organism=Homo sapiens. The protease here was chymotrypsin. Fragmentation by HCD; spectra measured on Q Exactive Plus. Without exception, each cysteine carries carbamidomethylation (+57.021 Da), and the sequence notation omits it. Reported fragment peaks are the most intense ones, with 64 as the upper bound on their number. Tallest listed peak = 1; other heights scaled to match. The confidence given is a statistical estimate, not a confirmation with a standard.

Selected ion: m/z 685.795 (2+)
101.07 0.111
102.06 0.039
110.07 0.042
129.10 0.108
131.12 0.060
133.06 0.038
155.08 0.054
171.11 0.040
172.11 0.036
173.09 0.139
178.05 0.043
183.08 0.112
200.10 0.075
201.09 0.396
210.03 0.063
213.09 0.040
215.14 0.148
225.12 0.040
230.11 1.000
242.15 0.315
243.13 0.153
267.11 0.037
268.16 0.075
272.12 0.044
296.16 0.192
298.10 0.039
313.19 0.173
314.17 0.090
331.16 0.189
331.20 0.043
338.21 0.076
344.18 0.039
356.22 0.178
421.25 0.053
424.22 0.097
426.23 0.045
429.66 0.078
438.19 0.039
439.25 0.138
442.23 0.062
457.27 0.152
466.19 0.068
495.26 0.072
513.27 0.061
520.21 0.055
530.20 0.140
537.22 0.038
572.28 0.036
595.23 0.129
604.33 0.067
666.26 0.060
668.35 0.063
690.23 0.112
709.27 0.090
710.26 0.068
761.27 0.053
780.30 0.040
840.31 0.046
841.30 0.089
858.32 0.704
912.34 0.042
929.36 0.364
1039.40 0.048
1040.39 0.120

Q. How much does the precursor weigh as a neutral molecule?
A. Result 1369.575 Da; calc: (m/z − 1.00728) × 2.

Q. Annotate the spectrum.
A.
y_4+ 530.20
y_5+ +C 690.23
y_6+ +A 761.27
y_7+ +P 858.32
y_7++ 429.66
y_8+ +A 929.36
b_2+ +EA 201.09
b_3+ +L 314.17
b_4+ +Q 442.23
b_5+ +A 513.27
y_7-H2O+ 840.31
y_7-NH3+ 841.30
y_8-NH3+ 912.34
y_9-H2O+ 1039.40
y_9-NH3+ 1040.39
y_9-H2O++ 520.21
b_2-H2O+ 183.08
b_3-H2O+ 296.16
b_4-H2O+ 424.22
b_5-H2O+ 495.26
a_1+ 102.06
a_2+ 173.09
int QA-CO 172.11
int QA 200.10
int LQ 242.15
int HE 267.11
int CH 298.10
int ALQ 313.19
int PACH 466.19
int PACHE 595.23
int PACHEN 709.27
imm(Q) 101.07
imm(H) 110.07

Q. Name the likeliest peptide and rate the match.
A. EALQAPACHENM (0.99)

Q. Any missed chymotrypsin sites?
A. Total missed: 1 (after L3).

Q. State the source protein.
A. AP-2 complex subunit alpha-1 (AP2A1, O95782), residues 485 to 496.